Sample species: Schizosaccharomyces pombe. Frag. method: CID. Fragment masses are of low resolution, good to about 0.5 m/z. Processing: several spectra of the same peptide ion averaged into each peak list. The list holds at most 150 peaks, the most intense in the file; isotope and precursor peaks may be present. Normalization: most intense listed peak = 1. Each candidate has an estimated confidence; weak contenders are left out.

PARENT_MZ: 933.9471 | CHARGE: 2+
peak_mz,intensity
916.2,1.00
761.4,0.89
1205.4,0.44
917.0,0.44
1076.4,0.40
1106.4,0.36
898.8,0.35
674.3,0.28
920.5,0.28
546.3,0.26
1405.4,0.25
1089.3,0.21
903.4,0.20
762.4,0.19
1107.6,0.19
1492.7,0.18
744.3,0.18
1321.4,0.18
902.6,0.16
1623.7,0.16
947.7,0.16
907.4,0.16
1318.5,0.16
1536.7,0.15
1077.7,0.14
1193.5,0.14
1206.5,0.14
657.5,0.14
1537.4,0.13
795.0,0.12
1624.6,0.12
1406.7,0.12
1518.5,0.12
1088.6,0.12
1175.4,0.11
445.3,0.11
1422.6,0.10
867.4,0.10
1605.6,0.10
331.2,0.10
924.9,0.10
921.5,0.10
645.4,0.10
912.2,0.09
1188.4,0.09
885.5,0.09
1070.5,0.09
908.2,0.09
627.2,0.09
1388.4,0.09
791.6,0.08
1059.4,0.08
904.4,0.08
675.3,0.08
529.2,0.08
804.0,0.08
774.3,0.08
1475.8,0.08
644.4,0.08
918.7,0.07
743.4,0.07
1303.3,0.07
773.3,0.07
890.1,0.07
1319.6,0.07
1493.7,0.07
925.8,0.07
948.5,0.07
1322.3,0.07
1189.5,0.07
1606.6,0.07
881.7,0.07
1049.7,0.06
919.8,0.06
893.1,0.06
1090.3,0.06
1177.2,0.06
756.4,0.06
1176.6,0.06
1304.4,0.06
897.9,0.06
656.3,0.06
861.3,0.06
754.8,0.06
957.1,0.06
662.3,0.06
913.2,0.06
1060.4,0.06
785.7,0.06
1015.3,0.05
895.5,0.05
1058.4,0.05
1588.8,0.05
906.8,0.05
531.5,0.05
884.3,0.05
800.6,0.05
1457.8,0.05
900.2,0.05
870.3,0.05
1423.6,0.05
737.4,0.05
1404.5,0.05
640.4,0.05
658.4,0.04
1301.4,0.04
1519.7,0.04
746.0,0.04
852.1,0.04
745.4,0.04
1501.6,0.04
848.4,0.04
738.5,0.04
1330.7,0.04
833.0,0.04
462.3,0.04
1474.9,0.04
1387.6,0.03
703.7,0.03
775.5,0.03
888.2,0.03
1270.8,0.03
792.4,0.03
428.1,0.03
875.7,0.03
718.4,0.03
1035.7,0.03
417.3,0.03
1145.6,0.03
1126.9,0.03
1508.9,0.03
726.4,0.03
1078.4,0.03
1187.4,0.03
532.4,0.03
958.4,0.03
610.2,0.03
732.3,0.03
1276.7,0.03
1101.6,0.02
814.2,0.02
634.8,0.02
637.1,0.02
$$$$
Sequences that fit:
  FNISSLEEWSQTNSPK | 0.99
Mods: none
Chemical formula: C82H123N21O29
Share of listed intensity explained: 52%
Taxon: Schizosaccharomyces pombe
Residues whose order the peaks leave open: F1-I3, P15-K16
Peaks accounted for:
y7: 761.4
y10: 1205.4
y9: 1076.4
b9: 1106.4
y6: 674.3
b8: 920.5
y5: 546.3
y12 or b12-NH3: 1405.4
b8-NH3: 903.4
y7 13C: 762.4
b9 13C: 1107.6
y13: 1492.7
y7-NH3: 744.3
b11: 1321.4
b14: 1623.7
y11: 1318.5
b13: 1536.7
b10: 1193.5
y10 13C: 1206.5
b14 13C: 1624.6
b9-H2O: 1088.6
b10-H2O: 1175.4
y4: 445.3
b12: 1422.6
y14 or b14-H2O: 1605.6
y3: 331.2
prec-H2O++: 924.9
b8 13C: 921.5
b6-NH3: 645.4
y10-NH3: 1188.4
b7: 791.6
y9-NH3: 1059.4
b8-NH3 13C: 904.4
y6 13C: 675.3
y5-NH3: 529.2
b7-NH3: 774.3
b6-H2O: 644.4
y7-H2O: 743.4
b7-H2O: 773.3
y11 13C: 1319.6
y13 13C: 1493.7
b11 13C: 1322.3
y10-NH3 13C: 1189.5
y6-H2O: 656.3
b6: 662.3
y9-NH3 13C: 1060.4
y9-H2O: 1058.4
y14-NH3: 1588.8
b12 13C: 1423.6
y7-NH3 13C: 745.4
b4: 462.3
y12-H2O: 1387.6
b7 13C: 792.4
y10-H2O: 1187.4